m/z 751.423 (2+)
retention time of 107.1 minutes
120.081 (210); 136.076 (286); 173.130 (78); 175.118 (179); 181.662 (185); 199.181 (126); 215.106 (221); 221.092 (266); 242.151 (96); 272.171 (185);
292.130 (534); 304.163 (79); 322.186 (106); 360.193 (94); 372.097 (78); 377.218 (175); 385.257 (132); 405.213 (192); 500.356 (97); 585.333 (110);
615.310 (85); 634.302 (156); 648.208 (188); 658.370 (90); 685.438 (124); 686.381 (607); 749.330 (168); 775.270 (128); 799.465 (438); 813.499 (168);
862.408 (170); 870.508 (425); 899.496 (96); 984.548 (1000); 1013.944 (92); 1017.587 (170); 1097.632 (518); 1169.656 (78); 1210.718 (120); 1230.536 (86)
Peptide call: YGALLNAITAEIPR
Certainty: 0.99
Mods: none
Calculated mass: 1500.8300 Da
Protein: Probable lipase LipE (lipE, P72041)
Position in protein: 398-411
Protein's organism: Mycobacterium tuberculosis
Precursor neutral mass: 1500.831 Da
Residues the ladder does not order: Y1-G2, A10-E11
Ions assigned: 136.076 (imm(Y)), 175.118 (y_1), 221.092 (b_2), 242.151 (int. GAL), 272.171 (y_2), 292.130 (b_3), 377.218 (a_4), 385.257 (y_3), 405.213 (b_4), 585.333 (y_5), 615.310 (b_6-NH3), 686.381 (y_6), 799.465 (y_7), 870.508 (y_8), 899.496 (b_9-H2O), 984.548 (y_9), 1097.632 (y_10), 1210.718 (y_11)

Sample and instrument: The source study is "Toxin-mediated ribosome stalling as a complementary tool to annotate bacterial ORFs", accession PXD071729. The sample comes from Mycobacterium tuberculosis H37Rv. Cultures induced with anhydrotetracycline 36 h, labelled with azidohomoalanine 12 h; newly synthesized proteins captured on alkyne click-chemistry resin, on-column trypsin digestion; label-free LC-MS/MS on Orbitrap Eclipse. The proteins had been digested by trypsin. Source instrument: Orbitrap Eclipse.